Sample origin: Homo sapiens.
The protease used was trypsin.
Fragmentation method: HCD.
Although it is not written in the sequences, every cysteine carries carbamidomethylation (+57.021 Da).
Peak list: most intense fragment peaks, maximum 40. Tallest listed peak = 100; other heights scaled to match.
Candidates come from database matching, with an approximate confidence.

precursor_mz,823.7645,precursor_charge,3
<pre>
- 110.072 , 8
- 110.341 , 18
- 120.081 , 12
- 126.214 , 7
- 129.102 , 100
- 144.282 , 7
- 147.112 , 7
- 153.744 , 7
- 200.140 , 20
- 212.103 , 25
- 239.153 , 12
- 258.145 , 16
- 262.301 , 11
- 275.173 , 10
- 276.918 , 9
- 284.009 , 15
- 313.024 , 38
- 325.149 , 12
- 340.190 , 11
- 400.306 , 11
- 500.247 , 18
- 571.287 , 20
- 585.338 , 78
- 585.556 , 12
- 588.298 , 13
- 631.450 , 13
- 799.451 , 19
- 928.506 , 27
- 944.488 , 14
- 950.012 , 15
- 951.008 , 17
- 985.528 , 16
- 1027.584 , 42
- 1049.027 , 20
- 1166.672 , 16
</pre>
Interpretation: AKGQDAPLEFTFHVEITPNVQK
Est. probability: 90%
Other candidates: none
Formula: C112H173N29O34
Monoisotopic mass: 2468.2700 Da
Error: +0.7 ppm
Cleavages seen: 8 of 21
Source protein: Microtubule-associated protein tau (MAPT, P10636)
Species: Homo sapiens
Measured neutral mass: 2468.272 Da
Residues whose order the peaks leave open: A1-K2, G3-D5, P7-H13, E15-T17, P18-V20
Peak annotations: {"imm H": 110.072, "b3-H2O^2": 120.081, "y1-H2O": 129.102, "y1": 147.112, "b2": 200.140, "internal PN": 212.103, "b3-H2O": 239.153, "y2-NH3": 258.145, "y2": 275.173, "internal PLE": 340.190, "b5": 500.247, "b6": 571.287, "y5": 585.338, "y8": 928.506, "y16^2": 950.012, "y17^2": 985.528, "y9": 1027.584}